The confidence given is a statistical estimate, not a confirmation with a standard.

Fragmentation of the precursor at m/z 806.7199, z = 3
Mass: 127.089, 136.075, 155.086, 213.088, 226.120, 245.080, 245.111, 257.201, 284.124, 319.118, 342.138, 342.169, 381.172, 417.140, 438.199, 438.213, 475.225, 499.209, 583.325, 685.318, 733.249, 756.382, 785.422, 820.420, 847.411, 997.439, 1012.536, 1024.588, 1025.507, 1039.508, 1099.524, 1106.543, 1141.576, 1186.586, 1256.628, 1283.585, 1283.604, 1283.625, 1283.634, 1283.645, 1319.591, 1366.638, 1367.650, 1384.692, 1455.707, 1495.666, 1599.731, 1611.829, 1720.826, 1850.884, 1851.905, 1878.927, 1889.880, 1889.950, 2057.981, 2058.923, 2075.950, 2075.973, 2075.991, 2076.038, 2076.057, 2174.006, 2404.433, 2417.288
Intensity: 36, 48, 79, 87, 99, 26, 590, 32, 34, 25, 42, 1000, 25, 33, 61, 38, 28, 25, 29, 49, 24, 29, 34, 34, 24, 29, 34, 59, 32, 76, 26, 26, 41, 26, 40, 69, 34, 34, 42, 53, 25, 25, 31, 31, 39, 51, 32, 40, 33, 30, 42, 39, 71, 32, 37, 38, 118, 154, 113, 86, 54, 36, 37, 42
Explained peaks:
ion	m/z
y(2)	245.111
y(3)	342.169
b(3)	226.120
b(5)	438.199
b(17)	1720.826
b(22)	2174.006
y(20)-H2O++	1039.508
a(2)	127.089
int. PD	213.088
int. DE	245.080
int. APD	284.124
Best candidate: GPAPDPSAQDELGRTLDGIGEPPE
Confidence in the match: tentative, 60%
Neutral mass: 2417.138 Da

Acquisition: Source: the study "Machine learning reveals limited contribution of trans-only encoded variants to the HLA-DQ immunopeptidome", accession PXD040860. The analysed material came from Homo sapiens. Recorded for this sample: run type: fraction series; strain: IHW09090; material: HLA-homozygous B lymphoblastoid cells; medium: RPMI with 15% fetal bovine serum and sodium pyruvate; extract: HLA-DQ-bound peptides (SPVL3 antibody affinity eluate); fraction: RP-HPLC fraction 23. No digest: the peptides were measured without adding a protease. Measurements were performed with TripleTOF 5600 as the instrument.